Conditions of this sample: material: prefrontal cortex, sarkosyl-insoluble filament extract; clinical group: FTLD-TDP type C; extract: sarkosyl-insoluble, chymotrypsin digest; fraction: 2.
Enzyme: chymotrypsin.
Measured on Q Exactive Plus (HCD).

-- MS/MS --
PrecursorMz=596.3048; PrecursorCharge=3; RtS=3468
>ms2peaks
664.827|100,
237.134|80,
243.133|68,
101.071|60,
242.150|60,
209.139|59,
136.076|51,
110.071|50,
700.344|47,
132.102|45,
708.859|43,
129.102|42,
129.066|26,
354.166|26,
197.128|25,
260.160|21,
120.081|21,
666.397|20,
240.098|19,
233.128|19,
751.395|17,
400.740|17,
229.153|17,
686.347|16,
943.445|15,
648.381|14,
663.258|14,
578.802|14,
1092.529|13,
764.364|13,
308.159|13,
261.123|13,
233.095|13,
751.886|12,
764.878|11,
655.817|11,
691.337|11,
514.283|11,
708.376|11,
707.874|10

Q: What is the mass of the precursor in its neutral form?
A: 1785.893 Da, i.e. (m/z − 1.00728) × 3.

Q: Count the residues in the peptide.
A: Length: 16 residues.

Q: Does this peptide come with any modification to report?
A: No.

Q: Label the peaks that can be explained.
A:
y1 +L: 132.102
y2 +Q: 260.160
b2 +HV: 237.134
b6: 666.397
b9²⁺ +PYT: 514.283
b10²⁺ +E: 578.802
b12²⁺ +GD: 664.827
b13²⁺ +A: 700.344
y2-H2O: 242.150
y2-NH3: 243.133
b6-H2O: 648.381
b12-H2O²⁺: 655.817
b13-H2O²⁺: 691.337
a2: 209.139
internal PY-CO: 233.128
internal PY: 261.123
internal PYTEGD: 663.258
immonium Q: 101.071
immonium H: 110.071
immonium Y: 136.076

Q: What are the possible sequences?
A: {"HVSTKLPYTEGDAQQL": "99%"}

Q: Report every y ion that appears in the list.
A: y1 and y2.

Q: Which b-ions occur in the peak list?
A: b2, b6, b9, b10, b12 and b13.

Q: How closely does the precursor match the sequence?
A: The error is +1.6 ppm, given a calculated m/z of 596.3039.

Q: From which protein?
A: Rap1 GTPase-activating protein 1 (RAP1GAP, P47736), residues 267 to 282.